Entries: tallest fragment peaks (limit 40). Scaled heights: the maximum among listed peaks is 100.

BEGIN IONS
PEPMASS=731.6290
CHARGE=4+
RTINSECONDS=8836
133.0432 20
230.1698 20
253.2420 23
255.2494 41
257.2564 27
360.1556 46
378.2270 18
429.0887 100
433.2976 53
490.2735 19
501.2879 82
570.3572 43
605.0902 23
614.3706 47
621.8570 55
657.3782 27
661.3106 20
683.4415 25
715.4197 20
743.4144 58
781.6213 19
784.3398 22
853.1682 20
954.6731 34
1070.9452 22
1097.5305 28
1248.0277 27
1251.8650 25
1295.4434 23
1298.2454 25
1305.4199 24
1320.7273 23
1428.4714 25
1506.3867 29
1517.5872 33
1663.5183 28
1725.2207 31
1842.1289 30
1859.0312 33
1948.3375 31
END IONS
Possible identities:
1. (tmt)-GVDIEC(cam)SDGSVVYAPFDVTLHGK(tmt), probability 90%
Monoisotopic mass: 2922.4839 Da | Precursor error: +1.0 ppm | Intensity explained: 38% | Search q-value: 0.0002 | Observed mass: 2922.487 Da | Residues whose order the peaks leave open: G1-D3, C6-Y13, P15-T19, G22-K23
Marked peaks:
133.0432,Imm-C(cam)
230.1698,tag ion
360.1556,PFD internal
433.2976,y2+
501.2879,b3+
570.3572,y3+
614.3706,b4+
621.8570,y9++
657.3782,y10++
683.4415,y4+
715.4197,a5+
743.4144,b5+

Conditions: organism=Cyprinodon variegatus. The sample: run type: fraction series; material: liver; sex: male; TMT mix: 5 ethinyl estradiol 100 ng/L pools and 5 solvent control (DMSO) pools; time: 7 days exposure. Enzyme: trypsin. Acquisition instrument: LTQ Orbitrap Elite.